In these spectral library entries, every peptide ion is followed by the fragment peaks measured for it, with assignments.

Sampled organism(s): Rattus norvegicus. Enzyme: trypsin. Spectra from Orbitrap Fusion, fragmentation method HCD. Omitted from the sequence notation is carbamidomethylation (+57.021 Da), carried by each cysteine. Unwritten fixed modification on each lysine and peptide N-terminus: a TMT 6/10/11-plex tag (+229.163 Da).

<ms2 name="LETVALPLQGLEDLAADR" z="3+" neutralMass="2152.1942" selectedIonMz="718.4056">
<mz_values>120.081 143.118 158.092 169.134 175.119 183.149 201.123 211.144 228.171 230.170 245.077 270.109 273.119 282.145 290.146 299.172 300.155 312.156 315.260 339.203 343.255 344.157 355.198 358.161 361.184 376.277 383.193 396.225 411.187 432.221 444.303 472.297 526.215 529.319 535.269 545.305 545.351 555.335 573.345 605.282 616.352 628.388 644.419 654.404 660.332 672.414 675.335 706.335 715.456 725.440 742.454 743.451 771.364 789.374 828.540 856.535 902.458 959.479 1066.672 1069.527 1070.513 1087.537 1200.622 1297.674</mz_values>
<intensity_values>5 3 4 6 25 27 4 10 4 23 2 8 5 3 3 3 3 5 5 11 9 3 4 3 7 8 4 4 3 8 2 15 3 5 2 32 4 7 37 2 3 4 10 9 14 55 4 2 6 2 2 100 2 13 5 43 5 33 2 4 14 10 5 9</intensity_values>
<ann>"" "" "y1-NH3" "" "y1" "internal LP-CO" "internal TV" "internal LP" "" "intact tag" "internal ED" "" "y2-NH3" "internal GLE-H2O" "y2" "internal LQG" "internal GLE" "" "a1" "internal PLQ" "b1" "y3-NH3" "" "internal LED" "y3" "" "" "internal PLQG" "" "y4" "a2" "b2" "" "" "y10-H2O^2" "y5" "a3" "b3-H2O" "b3" "" "" "" "a4" "b4-H2O" "y6" "b4" "" "" "a5" "b5-H2O" "" "b5" "y7-H2O" "y7" "a6" "b6" "y8" "y9" "b8" "y10-H2O" "y10-NH3" "y10" "y11" "y12"</ann>
</ms2>
Est. probability: 0.99

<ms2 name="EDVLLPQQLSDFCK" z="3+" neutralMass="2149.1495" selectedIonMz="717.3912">
<mz_values>120.081 136.075 175.119 177.102 181.599 188.159 197.128 198.123 201.123 226.118 229.167 230.170 240.098 243.145 248.180 315.259 337.151 343.254 354.177 359.213 362.695 365.239 376.276 433.297 444.302 447.313 473.328 474.240 485.330 489.359 520.772 536.306 545.314 561.356 562.291 571.296 573.308 574.375 602.371 611.824 632.845 645.413 658.402 683.375 685.353 685.853 686.392 691.397 705.356 713.862 714.363 736.408 770.904 771.480 798.402 799.476 805.466 828.456 833.423 861.933 885.433 998.517 1024.586 1126.575</mz_values>
<intensity_values>18 9 7 5 5 5 5 6 10 39 5 70 4 12 9 13 6 15 28 9 10 7 42 4 5 6 11 48 4 4 5 26 6 4 10 5 49 4 4 7 6 4 23 28 5 5 100 6 4 14 22 4 6 11 11 77 4 9 5 7 31 12 6 4</intensity_values>
<ann>"F immonium" "" "" "" "" "" "" "internal PQ-CO" "internal LS" "internal PQ" "" "intact tag" "" "" "" "" "" "" "internal PQQ" "b1" "" "" "y1" "" "" "" "" "b2" "" "" "" "y2" "a3" "" "" "" "b3" "" "" "" "" "" "" "y3" "" "" "b4" "" "" "" "" "" "" "a5" "y4" "b5" "" "" "" "" "y5" "y6" "b7" "y7"</ann>
</ms2>
Est. probability: 0.99